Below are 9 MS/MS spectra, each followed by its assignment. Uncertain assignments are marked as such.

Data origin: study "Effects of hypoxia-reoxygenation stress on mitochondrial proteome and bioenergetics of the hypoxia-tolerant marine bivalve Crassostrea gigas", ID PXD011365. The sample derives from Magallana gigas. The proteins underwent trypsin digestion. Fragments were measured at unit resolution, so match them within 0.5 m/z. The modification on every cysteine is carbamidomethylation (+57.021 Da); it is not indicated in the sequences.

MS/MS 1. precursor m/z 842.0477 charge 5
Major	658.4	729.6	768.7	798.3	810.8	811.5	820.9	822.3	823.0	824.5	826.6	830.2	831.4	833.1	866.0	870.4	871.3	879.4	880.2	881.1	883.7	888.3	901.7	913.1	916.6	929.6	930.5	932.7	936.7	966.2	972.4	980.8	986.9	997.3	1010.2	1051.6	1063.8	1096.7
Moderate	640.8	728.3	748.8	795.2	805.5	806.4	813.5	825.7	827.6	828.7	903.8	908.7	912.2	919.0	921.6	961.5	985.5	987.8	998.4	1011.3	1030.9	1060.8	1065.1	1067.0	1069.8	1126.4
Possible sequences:
  IIGMHYFSPVDKM(ox)QLLEIITTPETSKDTVATAVDVGLR via the M+1 peak [0.45]
  IIGM(ox)HYFSPVDKMQLLEIITTPETSKDTVATAVDVGLR via the M+1 peak [0.30]
  anything else [0.25]
Same sequence; the site is what is uncertain.
Fragment matches for the first candidate:
658.4,y6
901.7,y9
980.8,y19²⁺
1010.2,b17²⁺

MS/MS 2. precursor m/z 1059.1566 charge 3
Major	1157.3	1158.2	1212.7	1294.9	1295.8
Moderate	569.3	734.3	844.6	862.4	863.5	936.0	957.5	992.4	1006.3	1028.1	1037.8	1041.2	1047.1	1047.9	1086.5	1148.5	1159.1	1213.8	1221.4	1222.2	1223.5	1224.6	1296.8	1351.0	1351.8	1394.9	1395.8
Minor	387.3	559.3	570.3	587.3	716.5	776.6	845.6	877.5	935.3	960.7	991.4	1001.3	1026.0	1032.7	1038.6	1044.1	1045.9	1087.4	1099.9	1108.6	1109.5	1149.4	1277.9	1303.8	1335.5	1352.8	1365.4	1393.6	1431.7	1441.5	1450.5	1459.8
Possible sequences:
  CPESLFQPSFLGMESAGIHETTYNSIMK via the M+1 peak [0.85]
  anything else [0.15]
Chemical formula: C139H212N34O45S3; Matched intensity: 40%; Bonds covered: 10 of 27
Fragment matches:
387.3,b3
569.3,b5-H2O
587.3,b5
734.3,b6
776.6,y14²⁺
862.4,b7
863.5,b7 M+1
957.5,y8
1086.5,y9
1087.4,y9 M+1
1108.6,y20²⁺
1157.3,y21²⁺
1221.4,y22²⁺
1223.5,y10
1224.6,y10 M+1
1294.9,y23²⁺
1393.6,y12
1394.9,y25²⁺

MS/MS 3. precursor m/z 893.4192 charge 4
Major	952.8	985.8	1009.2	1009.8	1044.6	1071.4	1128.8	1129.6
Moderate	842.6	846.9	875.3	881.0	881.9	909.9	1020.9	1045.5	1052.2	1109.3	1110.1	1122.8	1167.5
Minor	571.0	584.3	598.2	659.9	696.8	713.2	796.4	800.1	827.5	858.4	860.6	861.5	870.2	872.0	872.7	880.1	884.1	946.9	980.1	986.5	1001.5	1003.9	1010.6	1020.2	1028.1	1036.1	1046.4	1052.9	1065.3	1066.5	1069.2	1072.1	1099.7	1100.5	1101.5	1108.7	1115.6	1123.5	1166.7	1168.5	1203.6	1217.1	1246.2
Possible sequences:
  SVGDGEAVEFDVVEGEKGNEAANVTGPEGAHVQGSK via the M+1 peak [0.30]
  SVGDGEAVEFDVVEGEKGNEAAN(deam)VTGPEGAHVQGSK [0.20]
  SVGDGEAVEFDVVEGEKGN(deam)EAANVTGPEGAHVQGSK [0.20]
  anything else [0.30]
Fragment matches for the first candidate:
909.9,y27³⁺
952.8,y28³⁺
985.8,y29³⁺
1009.2,y30³⁺ or y10
1066.5,y11
1069.2,y22²⁺
1071.4,y32³⁺
1128.8,y34³⁺
1167.5,y12
1168.5,y12 M+1

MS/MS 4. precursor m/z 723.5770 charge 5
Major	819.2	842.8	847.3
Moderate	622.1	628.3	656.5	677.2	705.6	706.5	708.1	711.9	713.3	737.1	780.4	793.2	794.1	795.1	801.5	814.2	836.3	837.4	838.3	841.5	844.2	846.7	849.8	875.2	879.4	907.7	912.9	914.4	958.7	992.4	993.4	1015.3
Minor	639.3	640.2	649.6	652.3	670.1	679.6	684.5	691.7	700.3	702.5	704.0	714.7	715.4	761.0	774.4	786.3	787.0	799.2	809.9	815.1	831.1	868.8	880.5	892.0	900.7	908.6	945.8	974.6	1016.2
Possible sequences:
  TQIETELKEICKDVLDILDN(deam)HLIVSATTGESK [0.70]
  TQIETELKEICKDVLDILDNHLIVSATTGESK via the M+1 peak [0.10]
  anything else [0.20]
The extra dalton could be deamidation or an isotope peak.
Fragment matches for the first candidate:
737.1,y14²⁺
780.4,y8
879.4,y9
880.5,y9 M+1
958.7,b16²⁺

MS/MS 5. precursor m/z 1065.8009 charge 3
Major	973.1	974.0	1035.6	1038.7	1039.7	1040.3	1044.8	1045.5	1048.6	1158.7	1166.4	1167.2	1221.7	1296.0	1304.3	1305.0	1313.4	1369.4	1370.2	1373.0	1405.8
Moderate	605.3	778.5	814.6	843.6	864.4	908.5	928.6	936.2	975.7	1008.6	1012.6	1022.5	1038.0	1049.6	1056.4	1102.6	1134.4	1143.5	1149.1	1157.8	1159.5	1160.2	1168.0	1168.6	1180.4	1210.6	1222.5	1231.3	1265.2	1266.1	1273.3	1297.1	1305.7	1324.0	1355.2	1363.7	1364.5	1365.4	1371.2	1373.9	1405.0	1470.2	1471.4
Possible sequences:
  CPEAM(ox)FQPSFLGMESSGIHETSYN(deam)SIMK [0.55]
  CPEAMFQPSFLGM(ox)ESSGIHETSYN(deam)SIMK [0.20]
  anything else [0.25]
Same sequence; the site is what is uncertain.
Fragment matches for the first candidate:
605.3,b5
1158.7,y21²⁺
1210.6,y10
1222.5,y22²⁺
1296.0,y23²⁺
1305.7,y11-H2O
1363.7,y12-NH3 or b12-H2O
1405.0,y25²⁺

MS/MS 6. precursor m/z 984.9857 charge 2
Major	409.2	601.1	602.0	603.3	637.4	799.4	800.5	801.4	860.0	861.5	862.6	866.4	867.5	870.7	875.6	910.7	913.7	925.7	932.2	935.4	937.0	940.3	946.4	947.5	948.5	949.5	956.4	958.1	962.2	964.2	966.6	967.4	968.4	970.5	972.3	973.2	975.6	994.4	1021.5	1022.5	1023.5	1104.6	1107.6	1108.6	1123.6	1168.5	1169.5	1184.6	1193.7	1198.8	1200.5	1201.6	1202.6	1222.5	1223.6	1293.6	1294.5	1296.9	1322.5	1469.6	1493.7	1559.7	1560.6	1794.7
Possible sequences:
  VFEVSLADLQNDEVSFR via the M+1 peak [0.99]
Chemical formula: C87H134N22O30; Matched intensity: 31%; Bonds covered: 8 of 16
Fragment matches:
409.2,y3
637.4,y5
861.5,b8
862.6,b8 M+1
866.4,y7
867.5,y7 M+1
956.4,b9-H2O
975.6,precursor-H2O²⁺
994.4,y8
1107.6,y9
1108.6,y9 M+1
1222.5,y10
1223.6,y10 M+1
1293.6,y11
1294.5,y11 M+1
1493.7,y13
1559.7,b14
1560.6,b14 M+1

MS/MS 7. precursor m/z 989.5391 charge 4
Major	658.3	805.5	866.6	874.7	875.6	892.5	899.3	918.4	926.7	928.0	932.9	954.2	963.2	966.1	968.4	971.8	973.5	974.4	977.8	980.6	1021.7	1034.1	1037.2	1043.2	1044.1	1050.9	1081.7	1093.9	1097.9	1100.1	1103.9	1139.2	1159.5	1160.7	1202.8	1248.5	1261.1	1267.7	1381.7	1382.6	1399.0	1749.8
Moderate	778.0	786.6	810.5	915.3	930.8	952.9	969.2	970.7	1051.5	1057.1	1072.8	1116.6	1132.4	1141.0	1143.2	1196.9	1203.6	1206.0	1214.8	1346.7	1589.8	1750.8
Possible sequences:
  GLDVDKINVPVIGGHSGVTIIPLLSQATPAVSFPQEER via the M+1 peak [0.80]
  GLDVDKINVPVIGGHSGVTIIPLLSQ(deam)ATPAVSFPQEER [0.10]
  anything else [0.10]
The extra dalton could be deamidation or an isotope peak.
Fragment matches for the first candidate:
658.3,y5
805.5,y6
892.5,y7
899.3,b27³⁺
932.9,b28³⁺
973.5,y8-H2O
974.4,y8-NH3
1021.7,b31³⁺
1034.1,y30³⁺ or b21-H2O²⁺
1043.2,b21²⁺
1050.9,b32³⁺
1051.5,b10
1100.1,b33³⁺
1139.2,b23-H2O²⁺
1159.5,y10
1160.7,y10 M+1
1248.5,b25²⁺
1346.7,y26²⁺

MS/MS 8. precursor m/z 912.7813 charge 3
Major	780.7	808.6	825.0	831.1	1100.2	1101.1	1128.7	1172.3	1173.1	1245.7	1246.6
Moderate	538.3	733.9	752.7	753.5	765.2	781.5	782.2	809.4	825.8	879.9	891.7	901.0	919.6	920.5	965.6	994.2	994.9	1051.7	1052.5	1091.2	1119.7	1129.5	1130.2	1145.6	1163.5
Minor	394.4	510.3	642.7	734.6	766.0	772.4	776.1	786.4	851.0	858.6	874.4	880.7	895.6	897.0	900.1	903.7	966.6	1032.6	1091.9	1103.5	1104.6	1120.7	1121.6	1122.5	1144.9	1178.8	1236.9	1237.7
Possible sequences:
  VFFSGPN(deam)GNTVSPFHDIPLFANTEK [0.85]
  anything else [0.15]
Chemical formula: C127H182N30O38; Matched intensity: 56%; Bonds covered: 11 of 24
Fragment matches:
394.4,b3
538.3,b5
733.9,y20³⁺
752.7,y21³⁺
765.2,y13²⁺
808.6,y14²⁺
831.1,y23³⁺
919.6,y8
965.6,y17²⁺
994.2,y18²⁺
1032.6,y9
1051.7,y19²⁺
1100.2,y20²⁺
1103.5,b11-H2O
1128.7,y21²⁺
1163.5,y22-NH3²⁺ or y22-H2O²⁺
1172.3,y22²⁺
1245.7,y23²⁺

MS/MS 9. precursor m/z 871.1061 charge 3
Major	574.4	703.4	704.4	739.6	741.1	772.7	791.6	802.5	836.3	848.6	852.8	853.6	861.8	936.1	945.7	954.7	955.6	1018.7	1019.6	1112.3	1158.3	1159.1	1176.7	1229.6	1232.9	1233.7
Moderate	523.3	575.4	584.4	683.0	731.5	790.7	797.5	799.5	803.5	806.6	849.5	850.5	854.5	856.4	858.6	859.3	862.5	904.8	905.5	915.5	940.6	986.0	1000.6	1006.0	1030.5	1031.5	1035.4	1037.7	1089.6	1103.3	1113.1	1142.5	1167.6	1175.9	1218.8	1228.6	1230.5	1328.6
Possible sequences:
  LQVEHPVTEMVTDTDLVEWQIK via the M+1 peak [0.35]
  LQ(deam)VEHPVTEMVTDTDLVEWQIK [0.35]
  anything else [0.30]
The extra dalton could be deamidation or an isotope peak.
Fragment matches for the first candidate:
574.4,y4
575.4,y4 M+1
683.0,b12²⁺
703.4,y5
790.7,y20³⁺ or b14²⁺
802.5,y6
848.6,b15²⁺
915.5,y7
954.7,b17²⁺
1030.5,y8
1112.3,b19²⁺
1228.6,y10-H2O
1232.9,b21²⁺